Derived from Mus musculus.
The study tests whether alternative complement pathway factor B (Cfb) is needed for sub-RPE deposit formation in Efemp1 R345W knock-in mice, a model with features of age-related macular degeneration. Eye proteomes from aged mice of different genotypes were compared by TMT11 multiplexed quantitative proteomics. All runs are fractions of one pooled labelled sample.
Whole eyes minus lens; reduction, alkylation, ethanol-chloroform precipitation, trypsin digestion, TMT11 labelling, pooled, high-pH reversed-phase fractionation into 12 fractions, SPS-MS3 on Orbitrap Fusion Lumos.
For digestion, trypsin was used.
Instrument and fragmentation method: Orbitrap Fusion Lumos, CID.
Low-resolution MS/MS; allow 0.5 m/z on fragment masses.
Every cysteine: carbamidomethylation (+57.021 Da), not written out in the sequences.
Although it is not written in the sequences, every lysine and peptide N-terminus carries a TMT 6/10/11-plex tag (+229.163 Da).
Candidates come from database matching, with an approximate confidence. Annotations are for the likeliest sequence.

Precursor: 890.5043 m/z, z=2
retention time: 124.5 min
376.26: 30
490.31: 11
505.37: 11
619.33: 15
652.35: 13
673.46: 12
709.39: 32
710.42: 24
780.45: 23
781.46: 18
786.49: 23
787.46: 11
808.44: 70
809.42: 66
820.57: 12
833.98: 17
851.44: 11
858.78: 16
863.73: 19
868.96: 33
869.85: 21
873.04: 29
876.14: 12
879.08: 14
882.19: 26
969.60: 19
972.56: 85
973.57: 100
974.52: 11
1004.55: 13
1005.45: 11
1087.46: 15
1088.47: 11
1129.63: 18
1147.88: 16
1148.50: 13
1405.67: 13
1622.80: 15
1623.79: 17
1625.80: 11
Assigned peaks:
ion	m/z
y1	376.26
y7	972.56
b3	505.37
b4	652.35
b5	709.39
b6	808.44
a6	780.45
Candidate peptides: {"STSFGVPNANSIK": 0.90}
Mods: only the fixed ones | Elemental formula: C73[13C]8H132N18[15N]2O24 | Precursor mass error: +0.5 ppm | Intensity explained: 28% | Cleavages seen: 5 of 12 | From protein: Smoothelin (Smtn, Q921U8) | Organism: Mus musculus | Measured neutral mass: 1778.994 Da | Residues whose order the peaks leave open: S1-S3, P7-I12